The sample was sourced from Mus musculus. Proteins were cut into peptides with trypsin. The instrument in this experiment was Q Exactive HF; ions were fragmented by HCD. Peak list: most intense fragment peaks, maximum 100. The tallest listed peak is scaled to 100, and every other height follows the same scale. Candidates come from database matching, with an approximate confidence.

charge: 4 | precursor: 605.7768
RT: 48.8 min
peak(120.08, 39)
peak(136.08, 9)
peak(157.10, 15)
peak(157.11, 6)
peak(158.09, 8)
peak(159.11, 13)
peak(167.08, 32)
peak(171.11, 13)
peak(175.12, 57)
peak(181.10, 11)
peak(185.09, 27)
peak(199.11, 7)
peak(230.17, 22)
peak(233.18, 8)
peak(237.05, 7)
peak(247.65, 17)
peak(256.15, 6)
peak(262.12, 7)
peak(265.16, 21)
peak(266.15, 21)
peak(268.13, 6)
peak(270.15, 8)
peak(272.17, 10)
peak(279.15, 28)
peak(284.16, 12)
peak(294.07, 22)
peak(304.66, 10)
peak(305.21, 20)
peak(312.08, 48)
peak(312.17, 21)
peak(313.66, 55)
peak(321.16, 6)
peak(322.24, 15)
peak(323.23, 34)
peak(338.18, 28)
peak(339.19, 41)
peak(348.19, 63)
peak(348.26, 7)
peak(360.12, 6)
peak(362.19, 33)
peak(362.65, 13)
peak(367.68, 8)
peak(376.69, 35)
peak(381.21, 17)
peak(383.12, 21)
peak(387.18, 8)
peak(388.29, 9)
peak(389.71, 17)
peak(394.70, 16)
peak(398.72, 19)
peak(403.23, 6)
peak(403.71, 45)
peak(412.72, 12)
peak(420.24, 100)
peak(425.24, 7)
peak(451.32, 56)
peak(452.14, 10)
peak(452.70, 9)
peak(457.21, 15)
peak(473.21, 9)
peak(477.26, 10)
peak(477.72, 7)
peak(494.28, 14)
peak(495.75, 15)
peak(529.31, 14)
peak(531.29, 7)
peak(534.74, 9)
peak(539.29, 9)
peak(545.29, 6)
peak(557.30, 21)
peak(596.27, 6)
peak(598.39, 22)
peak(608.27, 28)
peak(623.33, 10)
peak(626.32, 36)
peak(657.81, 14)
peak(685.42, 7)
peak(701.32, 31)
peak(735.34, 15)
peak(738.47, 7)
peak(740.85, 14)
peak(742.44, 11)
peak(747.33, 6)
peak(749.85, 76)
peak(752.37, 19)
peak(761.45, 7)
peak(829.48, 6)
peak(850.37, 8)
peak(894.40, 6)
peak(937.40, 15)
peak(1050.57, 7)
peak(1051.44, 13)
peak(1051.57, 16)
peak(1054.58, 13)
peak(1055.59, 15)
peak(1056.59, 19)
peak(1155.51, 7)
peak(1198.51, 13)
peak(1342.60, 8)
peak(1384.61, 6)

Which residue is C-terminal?
Arginine (R)

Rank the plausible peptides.
(+304.21)-DHS(+79.97)PTPSVFNSDEERYR - 99%

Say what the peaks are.
- immonium F, 120.08
- immonium Y, 136.08
- int PS-CO, 157.10
- y(1)-H2O, 157.11
- y(1)-NH3, 158.09
- int PS-H2O, 167.08
- int PT-CO, 171.11
- y(1), 175.12
- int PT-H2O, 181.10
- int PS, 185.09
- int PT, 199.11
- y(3)++, 247.65
- int FN, 262.12
- int PSV-H2O, 266.15
- b(2)-H2O++, 270.15
- b(2)++, 279.15
- int PSV, 284.16
- whole tag, 305.21
- y(4)++, 312.17
- b(3)-H3PO4++, 313.66
- y(2)-NH3, 321.16
- y(2), 338.18
- b(4)-H3PO4++, 362.19
- b(3)++, 362.65
- y(5)-H2O++, 367.68
- y(5)++, 376.69
- b(5)-H3PO4++, 412.72
- b(1), 420.24
- b(5)-H2O++, 452.70
- y(3)-NH3, 477.26
- y(7)++, 477.72
- y(3), 494.28
- a(2), 529.31
- y(8)++, 534.74
- b(2)-H2O, 539.29
- b(2), 557.30
- y(9)++, 608.27
- y(4), 623.33
- b(3)-H3PO4, 626.32
- y(10)++, 657.81
- y(11)++, 701.32
- y(5)-NH3, 735.34
- y(12)-H2O++, 740.85
- y(12)++, 749.85
- y(5), 752.37
- y(6)-NH3, 850.37
- y(7)-NH3, 937.40
- y(8)-NH3, 1051.44
- y(9)-NH3, 1198.51
- y(11)-NH3, 1384.61

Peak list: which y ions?
y1, y2, y3, y4, y5, y7, y8, y9, y10, y11 and y12.

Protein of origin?
Pre-mRNA 3'-end-processing factor FIP1 (Fip1l1, Q9D824), residues 477 to 493.